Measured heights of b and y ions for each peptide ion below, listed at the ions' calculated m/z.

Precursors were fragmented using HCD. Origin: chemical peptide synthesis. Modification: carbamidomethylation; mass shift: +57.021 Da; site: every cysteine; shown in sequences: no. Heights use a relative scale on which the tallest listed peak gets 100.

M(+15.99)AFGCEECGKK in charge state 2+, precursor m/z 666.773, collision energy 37
BEGIN PEAKS
147.113   18 y1
219.080   77 b2
275.208   12 y2
332.229   24 y3
366.148   41 b3
423.170   2 b4
455.691   9 y7²⁺
484.202   11 y8²⁺
492.260   58 y4
557.736   15 y9²⁺
583.200   1 b5
593.255   3 y10²⁺
621.302   26 y5
712.243   2 b6
750.345   26 y6
841.286   1 b7
910.376   24 y7
967.397   100 y8
1114.466   56 y9
1185.503   14 y10
END PEAKS

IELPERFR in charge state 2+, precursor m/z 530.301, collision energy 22
BEGIN PEAKS
175.119   5 y1
243.134   11 b2
322.187   1 y2
352.696   6 y5²⁺
356.218   5 b3
409.238   100 y6²⁺
473.759   2 y7²⁺
478.288   8 y3
582.313   4 b5
704.384   5 y5
817.468   1 y6
885.483   2 b7
END PEAKS

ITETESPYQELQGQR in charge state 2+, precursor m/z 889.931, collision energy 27
BEGIN PEAKS
175.119   5 y1
215.139   10 b2
303.178   2 y2
344.182   6 b3
360.199   22 y3
445.229   7 b4
488.258   16 y4
559.783   13 y9²⁺
574.272   7 b5
601.342   13 y5
603.299   12 y10²⁺
661.304   8 b6
667.820   1 y11²⁺
718.344   5 y12²⁺
730.384   15 y6
758.357   1 b7
782.866   3 y13²⁺
833.389   3 y14²⁺
858.443   13 y7
921.420   2 b8
1021.506   7 y8
1049.479   2 b9
1118.559   100 y9
1178.521   3 b10
1205.591   59 y10
1291.605   1 b11
1334.634   18 y11
1419.664   1 b12
1435.681   14 y12
1564.724   6 y13
1604.744   1 b14
1665.771   1 y14
END PEAKS

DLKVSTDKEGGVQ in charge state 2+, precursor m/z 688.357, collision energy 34
BEGIN PEAKS
147.076   60 y1
229.118   26 b2
246.145   10 y2
303.166   2 y3
357.213   33 b3
360.188   3 y4
444.245   17 b8²⁺
456.282   99 b4
489.230   5 y5
508.767   3 b9²⁺
510.254   2 y10²⁺
537.277   3 b10²⁺
543.314   13 b5
565.788   18 b11²⁺
574.301   42 y11²⁺
615.322   6 b12²⁺
617.325   22 y6
630.843   12 y12²⁺
644.361   6 b6
732.352   19 y7
759.388   9 b7
833.400   21 y8
887.483   6 b8
920.432   100 y9
1016.526   4 b9
1019.500   62 y10
1073.547   2 b10
1130.569   12 b11
1147.595   10 y11
1229.637   8 b12
END PEAKS

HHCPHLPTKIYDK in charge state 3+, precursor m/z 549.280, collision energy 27
BEGIN PEAKS
138.066   3 b2²⁺
147.113   18 y1
262.140   5 y2
275.125   11 b2
335.137   100 b5²⁺
391.679   64 b6²⁺
425.203   8 y3
432.745   36 y7²⁺
435.156   6 b3
489.287   10 y8²⁺
538.287   7 y4
669.267   28 b5
686.358   14 y11²⁺
692.851   5 b11²⁺
750.364   10 b12²⁺
754.888   24 y12²⁺
782.352   14 b6
864.483   85 y7
977.567   8 y8
END PEAKS

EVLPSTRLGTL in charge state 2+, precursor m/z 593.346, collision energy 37
BEGIN PEAKS
132.102   2 y1
229.118   30 b2
233.150   2 y2
290.171   1 y3
342.202   1 b3
403.255   1 y4
422.748   20 y8²⁺
479.290   1 y9²⁺
559.356   2 y5
660.404   8 y6
747.436   29 y7
783.436   1 b7
844.489   100 y8
953.541   1 b9
957.573   12 y9
1056.641   1 y10
END PEAKS

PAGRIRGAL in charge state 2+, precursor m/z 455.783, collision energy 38
BEGIN PEAKS
132.102   82 y1
169.097   100 b2
203.139   19 y2
226.119   18 b3
326.206   78 b6²⁺
354.717   28 b7²⁺
371.738   34 y7²⁺
382.220   82 b4
390.235   92 b8²⁺
407.256   46 y8²⁺
416.262   47 y4
495.304   16 b5
529.346   81 y5
708.426   14 b7
742.468   29 y7
779.464   32 b8
813.505   42 y8
END PEAKS

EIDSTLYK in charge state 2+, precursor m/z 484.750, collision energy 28
BEGIN PEAKS
147.113   23 y1
243.134   6 b2
262.658   1 y4²⁺
306.174   1 y5²⁺
310.176   45 y2
358.161   1 b3
363.687   3 y6²⁺
420.229   2 y7²⁺
423.260   18 y3
524.308   25 y4
546.241   1 b5
611.340   37 y5
726.367   100 y6
839.451   2 y7
END PEAKS